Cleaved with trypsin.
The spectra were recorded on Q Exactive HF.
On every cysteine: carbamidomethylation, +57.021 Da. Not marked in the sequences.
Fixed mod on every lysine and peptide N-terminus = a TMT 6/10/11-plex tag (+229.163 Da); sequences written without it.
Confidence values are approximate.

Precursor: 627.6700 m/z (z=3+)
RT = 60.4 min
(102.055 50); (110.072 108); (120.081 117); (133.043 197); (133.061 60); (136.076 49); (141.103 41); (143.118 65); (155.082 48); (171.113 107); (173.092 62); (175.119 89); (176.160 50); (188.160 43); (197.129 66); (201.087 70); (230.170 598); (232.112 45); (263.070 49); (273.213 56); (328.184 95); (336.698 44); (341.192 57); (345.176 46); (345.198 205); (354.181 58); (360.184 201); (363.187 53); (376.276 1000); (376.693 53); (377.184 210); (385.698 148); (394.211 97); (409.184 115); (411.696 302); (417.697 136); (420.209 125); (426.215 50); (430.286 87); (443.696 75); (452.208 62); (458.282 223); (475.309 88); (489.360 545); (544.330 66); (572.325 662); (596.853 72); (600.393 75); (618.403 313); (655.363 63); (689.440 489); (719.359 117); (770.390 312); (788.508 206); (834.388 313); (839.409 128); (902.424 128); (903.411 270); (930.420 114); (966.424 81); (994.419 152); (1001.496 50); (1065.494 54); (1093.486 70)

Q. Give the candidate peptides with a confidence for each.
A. DLNM[+15.9949]DCVVAEIK
ID confidence: 99%

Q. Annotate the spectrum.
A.
E immonium 102.055
C(cam) immonium 133.043
int. VA-CO 143.118
int. VA 171.113
int. AE-CO 173.092
int. AE 201.087
intact tag 230.170
int. M[+15.9949]D 263.070
b1 345.198
y1 376.276
a2 430.286
b2 458.282
y2 489.360
a3 544.330
b3 572.325
y3-H2O 600.393
y3 618.403
b4-CH4SO 655.363
y4 689.440
b4 719.359
b5-CH4SO 770.390
y5 788.508
b5 834.388
b6-CH4SO 930.420
a6 966.424
b6 994.419
a7 1065.494
b7 1093.486

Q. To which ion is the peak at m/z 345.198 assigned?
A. The signal at m/z 345.198 is annotated b1: the first residue (D), charge 1+.

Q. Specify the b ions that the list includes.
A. b1, b2, b3, b4, b5, b6 and b7.

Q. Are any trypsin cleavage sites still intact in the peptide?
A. No missed cleavages.